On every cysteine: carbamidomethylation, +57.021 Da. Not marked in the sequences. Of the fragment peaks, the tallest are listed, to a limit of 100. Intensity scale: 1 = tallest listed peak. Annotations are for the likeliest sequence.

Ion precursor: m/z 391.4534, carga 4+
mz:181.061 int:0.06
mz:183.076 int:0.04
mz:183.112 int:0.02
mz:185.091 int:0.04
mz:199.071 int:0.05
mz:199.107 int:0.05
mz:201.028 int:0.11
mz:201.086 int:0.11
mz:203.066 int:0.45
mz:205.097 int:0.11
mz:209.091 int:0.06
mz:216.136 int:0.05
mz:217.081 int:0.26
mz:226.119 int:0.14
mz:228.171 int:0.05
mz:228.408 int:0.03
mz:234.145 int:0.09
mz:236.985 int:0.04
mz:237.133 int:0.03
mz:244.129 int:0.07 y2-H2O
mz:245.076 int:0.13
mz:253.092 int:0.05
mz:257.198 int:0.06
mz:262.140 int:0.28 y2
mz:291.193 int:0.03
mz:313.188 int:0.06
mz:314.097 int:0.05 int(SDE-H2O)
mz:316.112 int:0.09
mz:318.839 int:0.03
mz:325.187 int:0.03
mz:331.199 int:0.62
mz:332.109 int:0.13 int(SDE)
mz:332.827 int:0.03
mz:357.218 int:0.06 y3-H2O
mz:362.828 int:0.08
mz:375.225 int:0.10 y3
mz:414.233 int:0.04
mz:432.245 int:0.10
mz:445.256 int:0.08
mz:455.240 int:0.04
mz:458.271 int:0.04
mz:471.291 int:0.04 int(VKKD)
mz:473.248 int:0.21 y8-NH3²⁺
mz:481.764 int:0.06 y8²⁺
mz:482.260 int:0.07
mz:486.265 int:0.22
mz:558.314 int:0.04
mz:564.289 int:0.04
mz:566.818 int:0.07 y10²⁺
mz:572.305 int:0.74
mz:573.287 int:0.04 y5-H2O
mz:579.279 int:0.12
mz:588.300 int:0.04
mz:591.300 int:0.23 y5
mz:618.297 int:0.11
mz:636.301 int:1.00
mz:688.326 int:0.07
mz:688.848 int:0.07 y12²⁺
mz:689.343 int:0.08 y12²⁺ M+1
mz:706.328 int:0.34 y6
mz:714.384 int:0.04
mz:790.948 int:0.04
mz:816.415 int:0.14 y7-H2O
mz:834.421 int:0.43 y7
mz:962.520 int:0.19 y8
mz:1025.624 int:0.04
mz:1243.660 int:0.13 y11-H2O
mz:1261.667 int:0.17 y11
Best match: VSDEAVKKDSELDK
Assignment confidence: 0.99
Elemental formula: C65H111N17O27
Error: +0.6 ppm
Share of listed intensity explained: 33%
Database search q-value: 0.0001
Precursor neutral mass: 1561.784 Da

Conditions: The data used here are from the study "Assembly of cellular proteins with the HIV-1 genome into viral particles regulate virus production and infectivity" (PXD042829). Derived from Homo sapiens. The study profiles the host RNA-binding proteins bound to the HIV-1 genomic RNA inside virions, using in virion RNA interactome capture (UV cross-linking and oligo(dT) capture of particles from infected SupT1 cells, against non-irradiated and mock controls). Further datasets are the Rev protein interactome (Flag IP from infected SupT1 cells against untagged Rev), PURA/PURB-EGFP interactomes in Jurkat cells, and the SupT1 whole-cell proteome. Sample details: strain: SupT1; material: Flag immunoprecipitate from cell lysate. The peptides come from proteins digested with trypsin. Spectrometer: Q Exactive. Charge deconvolution was applied to those fragments whose charge was readable.